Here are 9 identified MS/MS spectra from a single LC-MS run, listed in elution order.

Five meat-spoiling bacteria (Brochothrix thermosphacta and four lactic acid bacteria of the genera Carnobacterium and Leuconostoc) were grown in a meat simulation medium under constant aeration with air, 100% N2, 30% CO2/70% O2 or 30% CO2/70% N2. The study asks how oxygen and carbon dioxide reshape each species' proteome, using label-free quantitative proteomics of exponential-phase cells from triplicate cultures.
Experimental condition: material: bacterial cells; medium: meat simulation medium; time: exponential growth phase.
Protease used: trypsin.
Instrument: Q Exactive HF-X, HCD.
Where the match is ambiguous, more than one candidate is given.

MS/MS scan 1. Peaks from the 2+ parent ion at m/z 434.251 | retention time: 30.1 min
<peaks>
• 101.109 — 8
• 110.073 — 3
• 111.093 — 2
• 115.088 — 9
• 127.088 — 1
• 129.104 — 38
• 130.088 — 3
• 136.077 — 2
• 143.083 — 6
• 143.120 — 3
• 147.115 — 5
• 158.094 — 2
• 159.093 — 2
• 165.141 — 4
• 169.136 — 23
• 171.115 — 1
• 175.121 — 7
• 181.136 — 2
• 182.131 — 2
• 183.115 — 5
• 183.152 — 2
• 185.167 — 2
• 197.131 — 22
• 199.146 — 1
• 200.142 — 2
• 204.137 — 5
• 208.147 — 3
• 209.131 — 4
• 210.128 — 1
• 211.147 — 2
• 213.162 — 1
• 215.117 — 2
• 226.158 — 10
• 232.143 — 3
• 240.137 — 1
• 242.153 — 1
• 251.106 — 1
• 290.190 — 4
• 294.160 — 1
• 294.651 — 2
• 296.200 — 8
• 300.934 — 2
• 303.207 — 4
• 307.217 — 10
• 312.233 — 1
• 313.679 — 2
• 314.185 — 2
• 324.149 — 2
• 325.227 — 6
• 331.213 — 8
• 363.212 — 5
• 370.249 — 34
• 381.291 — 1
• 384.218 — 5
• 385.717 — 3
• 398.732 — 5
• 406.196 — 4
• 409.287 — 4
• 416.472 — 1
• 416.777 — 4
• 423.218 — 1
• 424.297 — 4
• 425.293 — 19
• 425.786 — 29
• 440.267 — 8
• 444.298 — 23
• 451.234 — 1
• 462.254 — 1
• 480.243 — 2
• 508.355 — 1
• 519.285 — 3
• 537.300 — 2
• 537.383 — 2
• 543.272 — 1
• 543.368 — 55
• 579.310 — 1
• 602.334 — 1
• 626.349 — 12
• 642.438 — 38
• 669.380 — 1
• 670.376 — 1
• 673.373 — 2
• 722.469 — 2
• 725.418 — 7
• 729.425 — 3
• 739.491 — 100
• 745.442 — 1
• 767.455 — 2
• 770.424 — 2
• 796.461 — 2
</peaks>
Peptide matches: {"AAVWHGVK": "highly likely"}
Chemical formula: C41H62N12O9
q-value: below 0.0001
Residues the ladder does not order: G6-V7
Assignments:
ion	m/z
imm. K	101.109
imm. H	110.073
a2	115.088
y1-H2O	129.104
y1-NH3	130.088
b2	143.083
y1	147.115
imm. W	159.093
b3	242.153
y3	303.207
y5²⁺	313.679
y6²⁺	363.212
y7²⁺	398.732
y4	440.267
y5	626.349
y6	725.418
y7	796.461
Probable co-eluting peptide: KPVVIVGR/2 at m/z 434.30, with y1 175.121, b2 226.158, y2 232.143, b3 325.227, y3 331.213, b4 424.297, y4 444.298, b5 537.383, y5 543.368, y6 642.438, y7 739.491

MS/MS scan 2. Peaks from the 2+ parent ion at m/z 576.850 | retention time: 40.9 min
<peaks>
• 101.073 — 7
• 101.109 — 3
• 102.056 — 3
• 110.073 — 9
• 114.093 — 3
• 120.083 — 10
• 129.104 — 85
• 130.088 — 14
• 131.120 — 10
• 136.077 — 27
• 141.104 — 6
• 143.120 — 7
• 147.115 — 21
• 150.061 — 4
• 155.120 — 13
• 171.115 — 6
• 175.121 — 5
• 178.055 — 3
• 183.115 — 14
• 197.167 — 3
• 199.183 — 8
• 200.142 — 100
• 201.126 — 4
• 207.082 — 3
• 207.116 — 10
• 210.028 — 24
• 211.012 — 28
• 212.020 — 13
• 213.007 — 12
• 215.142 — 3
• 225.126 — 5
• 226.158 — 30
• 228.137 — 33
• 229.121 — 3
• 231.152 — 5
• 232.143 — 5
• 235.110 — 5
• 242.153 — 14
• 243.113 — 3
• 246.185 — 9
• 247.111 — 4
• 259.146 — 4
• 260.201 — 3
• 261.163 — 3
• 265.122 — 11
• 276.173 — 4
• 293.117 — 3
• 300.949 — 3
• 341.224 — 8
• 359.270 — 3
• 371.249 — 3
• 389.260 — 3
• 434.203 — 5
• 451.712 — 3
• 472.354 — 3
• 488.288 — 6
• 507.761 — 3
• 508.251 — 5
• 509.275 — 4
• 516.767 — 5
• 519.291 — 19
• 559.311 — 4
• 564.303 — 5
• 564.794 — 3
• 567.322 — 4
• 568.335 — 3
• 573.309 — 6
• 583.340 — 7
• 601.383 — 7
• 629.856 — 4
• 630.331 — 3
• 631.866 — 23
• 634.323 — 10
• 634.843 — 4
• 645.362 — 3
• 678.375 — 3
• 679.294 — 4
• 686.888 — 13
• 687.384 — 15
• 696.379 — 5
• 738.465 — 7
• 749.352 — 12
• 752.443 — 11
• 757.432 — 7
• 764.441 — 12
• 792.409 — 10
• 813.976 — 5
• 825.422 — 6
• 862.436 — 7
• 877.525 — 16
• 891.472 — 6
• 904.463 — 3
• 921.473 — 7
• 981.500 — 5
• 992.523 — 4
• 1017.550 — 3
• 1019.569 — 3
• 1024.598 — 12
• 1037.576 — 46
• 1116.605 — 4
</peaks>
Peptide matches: {"KFLYINQVK": "highly likely"}
Chemical formula: C56H89N13O13
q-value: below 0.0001
Residues the ladder does not order: Y4-I5, N6-Q7
Assignments:
ion	m/z
imm. Q	101.073
a1	101.109
imm. F	120.083
y1-H2O	129.104
y1-NH3	130.088
imm. Y	136.077
y1	147.115
y2	246.185
b2-NH3	259.146
b2	276.173
b3-H2O	371.249
b3	389.260
y4	488.288
prec-NH3²⁺	568.335
y6	764.441
y7	877.525
y8	1024.598

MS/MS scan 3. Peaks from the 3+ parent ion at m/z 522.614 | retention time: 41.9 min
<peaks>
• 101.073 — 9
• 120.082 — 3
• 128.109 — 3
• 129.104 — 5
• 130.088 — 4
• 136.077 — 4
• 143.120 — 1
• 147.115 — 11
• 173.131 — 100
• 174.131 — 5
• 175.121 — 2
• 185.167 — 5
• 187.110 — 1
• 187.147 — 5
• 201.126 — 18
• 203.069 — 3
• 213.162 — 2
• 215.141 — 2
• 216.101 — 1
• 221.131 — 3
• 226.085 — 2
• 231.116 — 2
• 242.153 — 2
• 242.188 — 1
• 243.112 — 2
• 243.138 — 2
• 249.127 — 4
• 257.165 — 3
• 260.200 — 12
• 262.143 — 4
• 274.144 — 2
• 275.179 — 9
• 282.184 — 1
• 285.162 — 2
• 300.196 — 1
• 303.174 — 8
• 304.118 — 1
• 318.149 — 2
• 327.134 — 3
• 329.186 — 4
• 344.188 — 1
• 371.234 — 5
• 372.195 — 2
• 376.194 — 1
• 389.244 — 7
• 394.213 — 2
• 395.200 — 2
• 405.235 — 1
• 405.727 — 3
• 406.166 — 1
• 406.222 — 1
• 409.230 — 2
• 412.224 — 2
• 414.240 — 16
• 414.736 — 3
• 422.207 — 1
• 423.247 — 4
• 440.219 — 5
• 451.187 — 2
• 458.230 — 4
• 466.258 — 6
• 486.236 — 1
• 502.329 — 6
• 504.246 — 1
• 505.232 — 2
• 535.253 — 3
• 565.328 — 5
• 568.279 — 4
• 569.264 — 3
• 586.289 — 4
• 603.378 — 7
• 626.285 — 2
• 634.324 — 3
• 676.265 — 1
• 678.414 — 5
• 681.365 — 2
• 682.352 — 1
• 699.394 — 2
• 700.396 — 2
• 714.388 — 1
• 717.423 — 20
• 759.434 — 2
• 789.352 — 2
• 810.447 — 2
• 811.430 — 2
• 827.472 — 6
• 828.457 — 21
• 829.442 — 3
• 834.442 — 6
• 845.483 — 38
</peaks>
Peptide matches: {"IPADDNYVLVGPHR": "highly likely"}
Chemical formula: C70H108N20O21
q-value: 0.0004
Protein's organism: Leuconostoc gelidum
Residues the ladder does not order: I1-A3, D4-N6, G11-H13
Assignments:
ion	m/z
imm. Y	136.077
y1	175.121
b3	282.184
y7²⁺	389.244
y4	466.258
y5	565.328
b6	626.285
y6	678.414
b7	789.352
Probable co-eluting peptide: SIQNTLEIK/2 at m/z 523.30, with y1 147.115, b2 201.126, y2 260.200, b3 329.186, y4 502.329, y5 603.378, y6 717.423, y7 845.483

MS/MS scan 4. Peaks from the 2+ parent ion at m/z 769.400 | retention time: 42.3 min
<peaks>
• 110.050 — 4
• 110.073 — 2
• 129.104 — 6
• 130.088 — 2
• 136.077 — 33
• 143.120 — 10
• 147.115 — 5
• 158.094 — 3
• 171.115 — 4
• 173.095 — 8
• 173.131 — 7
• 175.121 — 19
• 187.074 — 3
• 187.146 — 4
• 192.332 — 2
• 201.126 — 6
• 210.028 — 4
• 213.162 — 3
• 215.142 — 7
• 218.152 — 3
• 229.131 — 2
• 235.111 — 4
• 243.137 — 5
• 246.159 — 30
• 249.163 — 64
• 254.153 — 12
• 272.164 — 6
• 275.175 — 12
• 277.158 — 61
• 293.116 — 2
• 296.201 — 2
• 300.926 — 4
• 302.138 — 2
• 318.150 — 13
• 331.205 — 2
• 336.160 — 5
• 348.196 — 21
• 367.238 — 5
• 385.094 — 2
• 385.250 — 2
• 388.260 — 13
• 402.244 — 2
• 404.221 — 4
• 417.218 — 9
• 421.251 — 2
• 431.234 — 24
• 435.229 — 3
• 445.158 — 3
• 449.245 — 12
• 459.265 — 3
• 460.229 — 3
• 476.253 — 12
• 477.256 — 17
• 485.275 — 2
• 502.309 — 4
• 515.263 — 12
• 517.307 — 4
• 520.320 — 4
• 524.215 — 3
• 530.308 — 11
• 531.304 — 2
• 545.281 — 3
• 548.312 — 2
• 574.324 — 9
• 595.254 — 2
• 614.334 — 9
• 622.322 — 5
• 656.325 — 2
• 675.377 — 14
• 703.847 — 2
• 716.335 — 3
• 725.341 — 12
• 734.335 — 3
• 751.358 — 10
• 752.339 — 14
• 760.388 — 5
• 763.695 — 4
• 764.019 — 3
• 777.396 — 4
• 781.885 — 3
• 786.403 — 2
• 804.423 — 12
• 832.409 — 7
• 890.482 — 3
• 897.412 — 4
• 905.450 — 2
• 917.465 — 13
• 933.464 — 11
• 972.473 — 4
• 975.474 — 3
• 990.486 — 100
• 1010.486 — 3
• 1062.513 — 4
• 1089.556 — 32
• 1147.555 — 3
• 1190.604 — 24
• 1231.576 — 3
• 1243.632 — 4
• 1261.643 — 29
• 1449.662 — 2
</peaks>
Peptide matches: {"LYATVGEETGELGAK": "almost certain"}
Chemical formula: C67H108N16O25
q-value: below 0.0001
Residues the ladder does not order: L1-Y2
Assignments:
ion	m/z
y1-H2O	129.104
y1-NH3	130.088
imm. Y	136.077
LG-CO internal	143.120
y1	147.115
LG internal	171.115
AT internal	173.095
GE internal	187.074
y2-NH3	201.126
EL-CO internal	215.142
y2	218.152
YA internal	235.111
EL internal	243.137
a2	249.163
ATV-H2O internal	254.153
ATV internal	272.164
y3	275.175
b2	277.158
YAT-H2O internal	318.150
YAT internal	336.160
b3	348.196
y4	388.260
a4	421.251
b4-H2O	431.234
YATV internal	435.229
b4	449.245
y5	517.307
a5	520.320
b5-H2O	530.308
y11²⁺	545.281
b5	548.312
y6	574.324
y13-H2O²⁺	622.322
y7	675.377
y14-H2O²⁺	703.847
prec-H2O²⁺	760.388
y8-H2O	786.403
y8	804.423
y9	933.464
y10-H2O	972.473
y10	990.486
y11	1089.556
y12	1190.604
y13-H2O	1243.632
y13	1261.643

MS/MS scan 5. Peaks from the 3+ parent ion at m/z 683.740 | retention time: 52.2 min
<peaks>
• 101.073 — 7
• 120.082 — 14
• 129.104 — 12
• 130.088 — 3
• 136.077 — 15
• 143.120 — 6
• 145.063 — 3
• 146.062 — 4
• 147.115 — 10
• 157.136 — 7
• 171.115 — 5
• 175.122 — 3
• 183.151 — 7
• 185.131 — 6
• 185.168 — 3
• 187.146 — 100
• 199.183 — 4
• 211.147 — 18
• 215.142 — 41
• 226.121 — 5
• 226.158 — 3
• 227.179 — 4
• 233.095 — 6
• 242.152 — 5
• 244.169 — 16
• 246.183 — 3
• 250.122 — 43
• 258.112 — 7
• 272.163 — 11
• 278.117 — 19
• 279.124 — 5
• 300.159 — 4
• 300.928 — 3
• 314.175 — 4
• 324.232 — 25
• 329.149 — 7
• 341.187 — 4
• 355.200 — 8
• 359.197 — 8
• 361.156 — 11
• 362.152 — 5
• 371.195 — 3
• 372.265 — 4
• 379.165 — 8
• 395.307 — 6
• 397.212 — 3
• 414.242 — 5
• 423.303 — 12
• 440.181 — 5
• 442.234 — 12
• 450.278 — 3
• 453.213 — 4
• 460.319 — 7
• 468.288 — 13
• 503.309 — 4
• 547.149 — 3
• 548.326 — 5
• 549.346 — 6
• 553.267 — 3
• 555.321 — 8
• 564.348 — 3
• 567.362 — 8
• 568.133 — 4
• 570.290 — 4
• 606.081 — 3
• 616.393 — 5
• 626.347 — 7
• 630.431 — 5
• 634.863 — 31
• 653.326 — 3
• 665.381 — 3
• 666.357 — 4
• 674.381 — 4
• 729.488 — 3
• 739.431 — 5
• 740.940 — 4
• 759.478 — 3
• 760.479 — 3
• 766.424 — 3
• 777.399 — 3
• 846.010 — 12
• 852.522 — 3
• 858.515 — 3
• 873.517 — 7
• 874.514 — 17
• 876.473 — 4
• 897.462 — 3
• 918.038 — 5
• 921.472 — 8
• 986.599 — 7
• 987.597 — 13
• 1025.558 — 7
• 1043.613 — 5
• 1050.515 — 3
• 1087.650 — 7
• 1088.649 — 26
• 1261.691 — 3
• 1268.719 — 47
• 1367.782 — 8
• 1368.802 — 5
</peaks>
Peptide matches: {"TLGSPLIVPQGQEIIMKPK": "almost certain"}
Chemical formula: C93H161N23O26S
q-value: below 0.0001
Residues the ladder does not order: T1-L2, P5-L6, P9-Q10, G11-Q12, E13-I14
Assignments:
ion	m/z
imm. Q	101.073
y1-H2O	129.104
y1-NH3	130.088
y1	147.115
a2	187.146
b2	215.142
y2-H2O	226.158
y2	244.169
b3	272.163
PLI internal	324.232
b4-H2O	341.187
LGSP internal	355.200
b4	359.197
QEI internal	371.195
y3	372.265
PLIV internal	423.303
y4	503.309
y5	616.393
y11-NH3²⁺	626.347
y11²⁺	634.863
y13²⁺	740.940
y15²⁺	846.010
y7	858.515
y17²⁺	918.038
y9	1043.613
y11	1268.719
y12	1367.782
Probable co-eluting peptide: NYTLNEAVTLVK/2 at m/z 682.88, with y2 246.183, b2 278.117, b3 379.165, y4 460.319, y6 630.431, y8 873.517, y9 986.599, y10 1087.650

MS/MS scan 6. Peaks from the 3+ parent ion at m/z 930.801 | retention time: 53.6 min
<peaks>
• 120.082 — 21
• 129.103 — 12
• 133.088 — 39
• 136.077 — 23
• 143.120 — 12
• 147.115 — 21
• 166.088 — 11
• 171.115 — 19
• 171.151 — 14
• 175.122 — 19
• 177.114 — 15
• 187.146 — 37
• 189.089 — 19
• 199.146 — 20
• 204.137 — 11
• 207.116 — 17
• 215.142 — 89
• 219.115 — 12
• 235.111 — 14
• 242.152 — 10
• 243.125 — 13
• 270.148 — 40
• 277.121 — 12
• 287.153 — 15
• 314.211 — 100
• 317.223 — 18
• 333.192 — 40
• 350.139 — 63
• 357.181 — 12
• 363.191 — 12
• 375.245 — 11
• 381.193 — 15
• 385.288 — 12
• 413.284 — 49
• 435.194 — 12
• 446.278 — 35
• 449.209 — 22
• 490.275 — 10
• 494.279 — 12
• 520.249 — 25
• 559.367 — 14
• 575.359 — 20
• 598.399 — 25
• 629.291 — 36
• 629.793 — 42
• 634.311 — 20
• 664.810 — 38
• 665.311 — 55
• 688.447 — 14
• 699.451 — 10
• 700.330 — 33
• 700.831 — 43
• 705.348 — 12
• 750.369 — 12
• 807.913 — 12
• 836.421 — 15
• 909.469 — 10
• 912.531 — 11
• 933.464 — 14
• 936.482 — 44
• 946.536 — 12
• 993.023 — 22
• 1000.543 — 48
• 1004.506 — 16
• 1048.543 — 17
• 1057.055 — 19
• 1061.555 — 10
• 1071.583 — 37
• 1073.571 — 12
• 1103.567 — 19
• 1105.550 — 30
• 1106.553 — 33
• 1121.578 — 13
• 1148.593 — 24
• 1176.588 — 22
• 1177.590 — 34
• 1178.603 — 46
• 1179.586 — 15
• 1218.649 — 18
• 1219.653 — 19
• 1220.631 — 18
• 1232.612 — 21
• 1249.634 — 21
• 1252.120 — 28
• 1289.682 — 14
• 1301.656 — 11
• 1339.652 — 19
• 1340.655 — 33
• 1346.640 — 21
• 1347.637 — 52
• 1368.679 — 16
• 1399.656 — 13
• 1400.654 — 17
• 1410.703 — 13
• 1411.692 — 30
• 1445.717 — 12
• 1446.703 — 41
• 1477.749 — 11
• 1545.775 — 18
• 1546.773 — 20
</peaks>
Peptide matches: {"STVM(ox)NEQISLGHDLTSDEELTVLSR": "almost certain"}
Chemical formula: C115H192N32O46S
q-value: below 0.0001
Residues the ladder does not order: S1-T2, S9-L10, D13-L14, T21-V22, L23-S24
Assignments:
ion	m/z
y1	175.122
b2	189.089
b3-H2O	270.148
y3	375.245
b4	435.194
y5	575.359
y6	688.447
y14²⁺	807.913
y15²⁺	836.421
prec-CH4SO³⁺	909.469
y17²⁺	936.482
y8	946.536
y18²⁺	993.023
y19-NH3²⁺	1048.543
y19²⁺	1057.055
y9	1061.555
y20²⁺	1121.578
y10	1148.593
b11	1176.588
y21²⁺	1178.603
y11-NH3	1232.612
y11	1249.634
y22²⁺	1252.120
y23²⁺	1301.656
y13	1477.749
Probable co-eluting peptide: AYDVAYATADLAGDVTDK/2 at m/z 929.95, with y1 147.115, b2 235.111, b3 350.139, y3 363.191, b4 449.209, b5 520.249, y6 634.311, y7 705.348, y9 933.464, y10 1004.506, y11 1105.550, y13 1339.652

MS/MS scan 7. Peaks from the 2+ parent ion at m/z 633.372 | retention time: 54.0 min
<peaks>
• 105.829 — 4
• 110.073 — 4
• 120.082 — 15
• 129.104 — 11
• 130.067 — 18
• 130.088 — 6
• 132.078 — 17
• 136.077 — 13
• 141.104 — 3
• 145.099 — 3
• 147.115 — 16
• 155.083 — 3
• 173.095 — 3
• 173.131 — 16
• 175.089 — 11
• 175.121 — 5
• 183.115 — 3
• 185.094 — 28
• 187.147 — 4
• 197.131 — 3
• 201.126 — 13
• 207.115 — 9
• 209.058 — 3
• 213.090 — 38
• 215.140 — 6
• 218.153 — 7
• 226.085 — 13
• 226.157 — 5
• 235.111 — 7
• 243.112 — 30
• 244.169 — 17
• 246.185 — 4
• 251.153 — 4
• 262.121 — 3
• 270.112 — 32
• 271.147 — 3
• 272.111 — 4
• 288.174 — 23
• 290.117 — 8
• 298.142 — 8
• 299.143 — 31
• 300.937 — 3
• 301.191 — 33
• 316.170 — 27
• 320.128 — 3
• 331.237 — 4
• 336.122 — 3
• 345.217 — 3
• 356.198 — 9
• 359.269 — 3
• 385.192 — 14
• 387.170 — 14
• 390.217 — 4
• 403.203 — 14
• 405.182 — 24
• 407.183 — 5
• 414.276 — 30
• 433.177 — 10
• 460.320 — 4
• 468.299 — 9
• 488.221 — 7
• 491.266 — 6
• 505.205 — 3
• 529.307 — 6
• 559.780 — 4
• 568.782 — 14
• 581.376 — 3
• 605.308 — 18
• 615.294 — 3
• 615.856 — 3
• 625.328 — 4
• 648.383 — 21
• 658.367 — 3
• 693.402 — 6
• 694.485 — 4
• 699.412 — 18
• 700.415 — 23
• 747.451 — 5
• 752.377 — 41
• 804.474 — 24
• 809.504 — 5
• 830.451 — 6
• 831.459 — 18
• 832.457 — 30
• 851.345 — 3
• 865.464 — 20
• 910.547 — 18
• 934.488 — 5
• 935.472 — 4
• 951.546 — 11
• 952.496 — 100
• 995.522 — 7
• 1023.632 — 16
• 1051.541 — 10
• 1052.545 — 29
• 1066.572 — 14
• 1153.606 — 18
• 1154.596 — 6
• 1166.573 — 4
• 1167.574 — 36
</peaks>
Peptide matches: {"NQLTDLIHLAK": "highly likely"}
Chemical formula: C56H96N16O17
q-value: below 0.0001
Protein's organism: Leuconostoc gelidum
Residues the ladder does not order: N1-Q2, D5-I7
Assignments:
ion	m/z
imm. H	110.073
y1-H2O	129.104
y1-NH3	130.088
y1	147.115
y2-NH3	201.126
y2	218.153
b2-NH3	226.085
b2	243.112
y3	331.237
b3	356.198
y4	468.299
y7	809.504
y8	910.547
y9	1023.632
Probable co-eluting peptide: ISDFGVGMTLVK/2 at m/z 633.85, with y2 246.185, y3 359.269, y4 460.320, y6 648.383, y7 747.451, y8 804.474, y9 951.546, y10 1066.572, y11 1153.606

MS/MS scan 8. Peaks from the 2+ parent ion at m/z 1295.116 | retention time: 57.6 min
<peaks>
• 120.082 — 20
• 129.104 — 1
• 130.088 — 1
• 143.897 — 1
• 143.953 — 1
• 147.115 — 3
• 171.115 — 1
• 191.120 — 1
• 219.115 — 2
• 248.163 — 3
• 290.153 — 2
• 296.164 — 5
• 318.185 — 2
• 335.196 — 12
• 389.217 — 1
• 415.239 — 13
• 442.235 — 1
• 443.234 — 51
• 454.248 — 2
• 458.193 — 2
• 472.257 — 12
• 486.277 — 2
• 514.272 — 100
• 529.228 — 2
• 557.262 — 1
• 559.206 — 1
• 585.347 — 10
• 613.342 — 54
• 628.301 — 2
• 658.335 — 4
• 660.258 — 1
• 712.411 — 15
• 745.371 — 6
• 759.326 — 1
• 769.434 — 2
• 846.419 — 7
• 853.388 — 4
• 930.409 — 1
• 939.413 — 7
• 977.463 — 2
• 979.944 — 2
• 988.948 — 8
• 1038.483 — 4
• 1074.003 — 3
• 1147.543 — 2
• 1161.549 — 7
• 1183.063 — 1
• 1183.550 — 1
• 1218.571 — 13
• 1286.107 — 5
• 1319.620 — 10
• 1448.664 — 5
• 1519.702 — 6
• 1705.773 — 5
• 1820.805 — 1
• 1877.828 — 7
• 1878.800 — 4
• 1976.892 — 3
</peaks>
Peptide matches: {"(pyro)-QIAFAVVGDGEAETGPSMTSWHSTK": "almost certain"}
Chemical formula: C113H169N29O39S
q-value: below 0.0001
Residues the ladder does not order: Q1-I2, G10-E11, P16-S17
Assignments:
ion	m/z
imm. F	120.082
y1-H2O	129.104
y1-NH3	130.088
y1	147.115
AV internal	171.115
AF-CO internal	191.120
AF internal	219.115
y2	248.163
AFA internal	290.153
b3	296.164
FAV internal	318.185
y3	335.196
a4	415.239
b4	443.234
y4-H2O	454.248
y4	472.257
a5	486.277
b5	514.272
a6	585.347
b6	613.342
y5	658.335
b7	712.411
y6	745.371
b8	769.434
y7	846.419
y16²⁺	853.388
y18-H2O²⁺	930.409
y18²⁺	939.413
y8	977.463
y19-H2O²⁺	979.944
y19²⁺	988.948
y20²⁺	1038.483
y21²⁺	1074.003
y22²⁺	1147.543
y10	1161.549
y23²⁺	1183.063
y11	1218.571
prec-H2O²⁺	1286.107
y12	1319.620
y13	1448.664
y14	1519.702
y16	1705.773
y17	1820.805
y18	1877.828
y19	1976.892

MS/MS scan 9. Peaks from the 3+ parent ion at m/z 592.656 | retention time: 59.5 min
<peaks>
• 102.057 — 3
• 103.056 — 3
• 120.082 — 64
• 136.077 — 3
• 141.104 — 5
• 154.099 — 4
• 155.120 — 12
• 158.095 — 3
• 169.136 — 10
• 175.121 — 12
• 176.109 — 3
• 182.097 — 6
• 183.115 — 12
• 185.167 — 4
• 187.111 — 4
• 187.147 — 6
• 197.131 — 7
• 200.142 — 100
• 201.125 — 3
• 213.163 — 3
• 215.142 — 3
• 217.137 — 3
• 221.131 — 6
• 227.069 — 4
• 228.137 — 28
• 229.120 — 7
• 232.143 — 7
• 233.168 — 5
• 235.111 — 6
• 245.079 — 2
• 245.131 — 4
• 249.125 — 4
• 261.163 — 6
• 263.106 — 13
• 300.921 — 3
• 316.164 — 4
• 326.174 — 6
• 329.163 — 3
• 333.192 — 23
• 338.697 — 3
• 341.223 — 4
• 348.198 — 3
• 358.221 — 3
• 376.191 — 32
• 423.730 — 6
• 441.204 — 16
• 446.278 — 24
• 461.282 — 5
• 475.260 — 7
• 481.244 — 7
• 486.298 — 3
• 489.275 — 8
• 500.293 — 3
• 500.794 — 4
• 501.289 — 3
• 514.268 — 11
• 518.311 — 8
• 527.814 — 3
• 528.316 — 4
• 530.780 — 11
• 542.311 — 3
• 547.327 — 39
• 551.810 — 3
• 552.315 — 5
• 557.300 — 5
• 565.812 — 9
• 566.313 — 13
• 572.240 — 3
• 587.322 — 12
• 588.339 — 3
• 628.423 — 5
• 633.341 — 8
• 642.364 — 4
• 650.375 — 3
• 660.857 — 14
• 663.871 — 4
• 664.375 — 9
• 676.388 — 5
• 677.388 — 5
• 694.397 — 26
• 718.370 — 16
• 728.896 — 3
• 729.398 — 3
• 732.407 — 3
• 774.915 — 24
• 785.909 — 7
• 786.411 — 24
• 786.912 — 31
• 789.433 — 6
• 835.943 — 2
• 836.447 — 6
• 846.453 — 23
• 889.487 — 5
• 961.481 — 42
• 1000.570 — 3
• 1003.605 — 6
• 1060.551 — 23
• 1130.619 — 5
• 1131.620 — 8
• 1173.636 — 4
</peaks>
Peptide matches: {"NIIDFLVDGGVDQSKR": "almost certain"}
Chemical formula: C77H126N22O26
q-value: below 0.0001
Residues the ladder does not order: N1-I2, Q13-K15
Assignments:
ion	m/z
imm. F	120.082
y1-NH3	158.095
y1	175.121
LV-CO internal	185.167
a2	200.142
ID-CO internal	201.125
LV internal	213.163
b2	228.137
ID internal	229.120
FL-CO internal	233.168
DF-CO internal	235.111
FL internal	261.163
DF internal	263.106
b3	341.223
IDF internal	376.191
y8²⁺	423.730
DFLV internal	475.260
y9²⁺	481.244
IIDF internal	489.275
y4-NH3	501.289
y4	518.311
y10²⁺	530.780
y11²⁺	587.322
y5	633.341
y12²⁺	660.857
y13²⁺	718.370
y6	732.407
y14²⁺	774.915
y7	789.433
y8	846.453
y9	961.481
y10	1060.551
y11	1173.636